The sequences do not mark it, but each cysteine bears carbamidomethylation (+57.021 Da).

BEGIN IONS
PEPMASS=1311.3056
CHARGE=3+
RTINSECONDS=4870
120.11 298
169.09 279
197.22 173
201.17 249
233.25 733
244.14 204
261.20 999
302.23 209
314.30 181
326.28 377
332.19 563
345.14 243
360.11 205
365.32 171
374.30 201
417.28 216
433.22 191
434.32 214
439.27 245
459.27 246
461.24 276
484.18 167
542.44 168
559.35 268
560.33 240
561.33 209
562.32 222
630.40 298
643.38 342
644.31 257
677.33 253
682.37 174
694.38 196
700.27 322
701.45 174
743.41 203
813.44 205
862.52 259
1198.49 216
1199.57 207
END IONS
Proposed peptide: FLAETDQGPVPVEITEVEDDHVVVDGNHM[Oxidation]LAGQNLK
Probability correct: 0.90
Modified residues: oxidation on M29; Precursor error: +0.1 ppm; Matched intensity: 48%; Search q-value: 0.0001; Order not fixed by the main ion series: F1-L2, Q7-G8, P9-D25, G26-M29, G32-Q33, N34-K36
Labelled peaks:
  120.11 F immonium
  233.25 a2
  261.20 b2
  314.30 b3-H2O
  332.19 b3
  374.30 y3
  433.22 a4
  461.24 b4
  559.35 y5
  562.32 b5
  630.40 y6
  677.33 b6
  743.41 y7
  862.52 b8
  1198.49 y11

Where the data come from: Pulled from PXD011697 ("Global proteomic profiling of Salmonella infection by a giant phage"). Organism: Salmonella phage SPN3US. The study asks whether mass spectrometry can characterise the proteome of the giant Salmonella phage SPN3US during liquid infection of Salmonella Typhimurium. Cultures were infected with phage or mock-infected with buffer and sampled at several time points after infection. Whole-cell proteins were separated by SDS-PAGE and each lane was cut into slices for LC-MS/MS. Conditions of this sample: material: cells; medium: M9CA medium with glucose. Enzyme used for proteolysis: trypsin. These spectra were measured on Orbitrap Fusion Lumos. Low-resolution MS/MS; allow 0.5 m/z on fragment masses.